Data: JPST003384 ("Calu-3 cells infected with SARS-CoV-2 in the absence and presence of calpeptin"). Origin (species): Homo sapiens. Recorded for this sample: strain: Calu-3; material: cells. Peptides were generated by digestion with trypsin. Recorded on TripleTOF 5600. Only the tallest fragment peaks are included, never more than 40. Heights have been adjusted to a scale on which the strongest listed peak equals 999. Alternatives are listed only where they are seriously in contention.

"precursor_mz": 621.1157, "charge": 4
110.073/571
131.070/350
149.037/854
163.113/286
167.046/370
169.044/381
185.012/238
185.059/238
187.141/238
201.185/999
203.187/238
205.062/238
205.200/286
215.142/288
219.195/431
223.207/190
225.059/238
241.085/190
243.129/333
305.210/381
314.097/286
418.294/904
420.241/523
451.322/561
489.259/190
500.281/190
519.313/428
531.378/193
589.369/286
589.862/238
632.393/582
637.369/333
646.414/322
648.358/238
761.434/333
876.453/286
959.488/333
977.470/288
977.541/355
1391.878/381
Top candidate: (+304.21)-ILDDDTIITTLENLK(+304.21)R
Est. probability: 90%
Modified residues: an iTRAQ 8-plex tag on the N-terminus and an iTRAQ 8-plex tag on K15
Monoisotopic mass: 2480.4311 Da
Mass error: +1.0 ppm
Bond coverage: 7 of 15
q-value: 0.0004
Protein match: Cytoplasmic dynein 1 heavy chain 1 (DYNC1H1, Q14204)
Protein positions: 3760-3775
Protein's organism: Homo sapiens
Stretches of unproven order: T6-I7, I8-T9, T10-R16
What each peak is: [(305.210, "whole tag"), (418.294, "b(1)"), (531.378, "b(2)"), (589.369, "y(7)(2+)"), (646.414, "b(3)"), (761.434, "b(4)"), (876.453, "b(5)"), (959.488, "b(6)-H2O"), (1391.878, "y(9)")]